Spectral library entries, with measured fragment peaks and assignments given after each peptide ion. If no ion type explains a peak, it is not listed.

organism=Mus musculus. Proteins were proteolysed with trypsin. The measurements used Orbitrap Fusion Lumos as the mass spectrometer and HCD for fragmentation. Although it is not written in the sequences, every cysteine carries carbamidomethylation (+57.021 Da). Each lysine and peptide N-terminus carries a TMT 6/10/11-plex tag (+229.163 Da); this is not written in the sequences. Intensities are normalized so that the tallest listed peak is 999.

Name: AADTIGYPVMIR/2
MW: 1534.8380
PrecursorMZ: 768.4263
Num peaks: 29
136.076 232 imm. Y
169.134 109 internal-PV-CO
175.119 341 y1
197.129 149 internal-PV
230.170 469 cleaved tag
271.177 85 y2-NH3
273.213 203 a1
301.208 259 b1
328.169 184 internal-PVM
344.250 65 a2
372.245 134 b2
402.217 118 y3-NH3
487.272 634 b3
588.320 360 b4
598.339 197 y5-NH3
615.365 222 y5
673.409 110 a5
701.404 190 b5
758.425 927 b6
778.428 78 y6
835.450 296 y7
893.494 288 a7
921.488 771 b7
948.534 193 y8
1049.582 999 y9
1117.609 182 b9
1164.608 196 y10
1235.646 342 y11
1248.650 76 b10
How sure: near certain, 99%